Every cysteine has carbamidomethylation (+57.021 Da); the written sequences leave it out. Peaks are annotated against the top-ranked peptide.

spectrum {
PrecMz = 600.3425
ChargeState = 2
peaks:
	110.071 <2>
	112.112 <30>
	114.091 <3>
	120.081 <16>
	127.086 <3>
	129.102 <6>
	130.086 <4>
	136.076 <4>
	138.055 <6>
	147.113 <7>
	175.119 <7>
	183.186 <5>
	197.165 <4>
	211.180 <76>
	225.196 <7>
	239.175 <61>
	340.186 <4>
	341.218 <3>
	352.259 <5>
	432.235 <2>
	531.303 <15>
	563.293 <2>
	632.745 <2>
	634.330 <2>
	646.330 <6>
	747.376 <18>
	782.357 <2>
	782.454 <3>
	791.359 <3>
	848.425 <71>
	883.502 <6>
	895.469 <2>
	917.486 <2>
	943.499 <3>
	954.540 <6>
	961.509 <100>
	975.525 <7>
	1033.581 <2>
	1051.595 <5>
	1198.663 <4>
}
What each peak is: 175.119 y_1+ +R | 432.235 y_3+ +WA | 531.303 y_4+ +V | 646.330 y_5+ +D | 747.376 y_6+ +T | 848.425 y_7+ +T | 961.509 y_8+ +I | 239.175 b_2+ +[Delta:H(2)C(2)]-VL | 352.259 b_3+ +I | 943.499 y_8-H2O+ | 211.180 a_2+
Best candidate: [Delta:H(2)C(2)]-VLITTDVWAR
Confidence: 80%

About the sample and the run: The sample was taken from Nicotiana benthamiana. The protein sample was treated with trypsin for digestion. Where isotope peaks gave a fragment's charge, it was converted to its singly charged m/z.